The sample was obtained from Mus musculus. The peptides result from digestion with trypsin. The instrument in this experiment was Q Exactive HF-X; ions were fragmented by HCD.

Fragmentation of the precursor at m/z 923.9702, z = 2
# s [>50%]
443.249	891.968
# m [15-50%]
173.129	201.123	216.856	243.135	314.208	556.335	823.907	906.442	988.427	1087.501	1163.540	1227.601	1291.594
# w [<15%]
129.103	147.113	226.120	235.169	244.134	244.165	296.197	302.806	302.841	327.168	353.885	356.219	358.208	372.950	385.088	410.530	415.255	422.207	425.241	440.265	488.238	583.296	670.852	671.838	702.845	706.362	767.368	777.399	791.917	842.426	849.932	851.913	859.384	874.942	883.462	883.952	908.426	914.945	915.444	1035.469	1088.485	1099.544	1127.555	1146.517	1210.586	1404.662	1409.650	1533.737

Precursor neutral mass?
1845.926 Da, found by subtracting 1.00728 from the m/z and multiplying the difference by 2.

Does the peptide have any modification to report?
Yes, the following: oxidation on M13.

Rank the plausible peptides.
SLLEIQQEEARQM(+15.99)QK, 99%

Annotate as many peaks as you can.
891.97 → precursor-CH4SO^2+
443.25 → b4
201.12 → b2
314.21 → b3
1227.60 → y10-CH4SO
1163.54 → y9
823.91 → y13^2+
1291.59 → y10
243.14 → int. LE
906.44 → y7
556.34 → b5
173.13 → a2
915.44 → precursor-NH3^2+
129.10 → y1-H2O
1404.66 → y11
767.37 → y12^2+
1035.47 → y8
1146.52 → y9-NH3
702.85 → y11^2+
1099.54 → y9-CH4SO
1533.74 → y12
425.24 → b4-H2O
147.11 → y1
422.21 → y3
777.40 → y6
415.26 → a4
356.22 → int. LLE
706.36 → y5
358.21 → y3-CH4SO
296.20 → b3-H2O